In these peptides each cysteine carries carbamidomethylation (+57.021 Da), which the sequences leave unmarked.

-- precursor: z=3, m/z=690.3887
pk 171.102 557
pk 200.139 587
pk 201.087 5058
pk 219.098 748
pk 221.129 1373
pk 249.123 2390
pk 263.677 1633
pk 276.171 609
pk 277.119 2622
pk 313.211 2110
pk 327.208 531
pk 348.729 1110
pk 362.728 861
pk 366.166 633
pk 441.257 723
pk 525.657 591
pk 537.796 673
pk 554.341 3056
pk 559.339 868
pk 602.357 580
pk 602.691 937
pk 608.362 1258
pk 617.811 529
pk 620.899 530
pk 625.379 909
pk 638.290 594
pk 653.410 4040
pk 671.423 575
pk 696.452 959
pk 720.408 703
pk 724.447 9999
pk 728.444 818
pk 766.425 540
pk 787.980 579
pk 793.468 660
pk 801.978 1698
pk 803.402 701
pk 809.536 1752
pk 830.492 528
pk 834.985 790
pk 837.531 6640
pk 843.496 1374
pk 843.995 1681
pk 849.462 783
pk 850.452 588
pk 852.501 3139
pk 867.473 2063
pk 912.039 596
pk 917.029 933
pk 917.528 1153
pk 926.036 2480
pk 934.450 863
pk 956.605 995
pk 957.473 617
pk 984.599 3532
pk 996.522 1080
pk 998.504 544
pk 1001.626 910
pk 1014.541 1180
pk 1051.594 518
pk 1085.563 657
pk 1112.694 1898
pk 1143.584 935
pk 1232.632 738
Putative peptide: GVRQLVAIFKKTNFTFEA 0.99
Mods: none
Chemical formula: C97H153N25O25
Monoisotopic mass: 2068.1469 Da
Precursor mass error: -1.3 ppm
Explained intensity: 71%
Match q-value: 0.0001
Source protein: RE21095p (GstE6, Q7JZM3)
Residues the ladder does not order: G1-Q4, E17-A18
Peak labels: y(2)-H2O 201.087, y(2) 219.098, int FT-CO 221.129, int FT 249.123, int FK 276.171, int FE 277.119, b(6)++ 327.208, b(7)++ 362.728, y(3) 366.166, b(4) 441.257, b(5) 554.341, b(11)++ 620.899, b(6) 653.410, b(12)++ 671.423, a(7) 696.452, b(7) 724.447, b(13)++ 728.444, b(14)-NH3++ 793.468, b(14)++ 801.978, a(8) 809.536, b(8) 837.531, b(15)-H2O++ 843.496, b(15)-NH3++ 843.995, b(15)++ 852.501, b(16)-H2O++ 917.029, b(16)-NH3++ 917.528, b(16)++ 926.036, a(9) 956.605, y(8) 957.473, b(9) 984.599, y(9) 1085.563, b(10) 1112.694, y(10) 1232.632

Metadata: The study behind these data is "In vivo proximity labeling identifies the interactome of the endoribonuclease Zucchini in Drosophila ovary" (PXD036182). The biological material was derived from Drosophila melanogaster. The sample: material: ovary; genotype: transgenic Zucchini-TurboID; treatment: bait: Zucchini-TurboID; extract: streptavidin-enriched biotinylated peptides. The digest was prepared with trypsin. Instrument: Orbitrap Eclipse, HCD.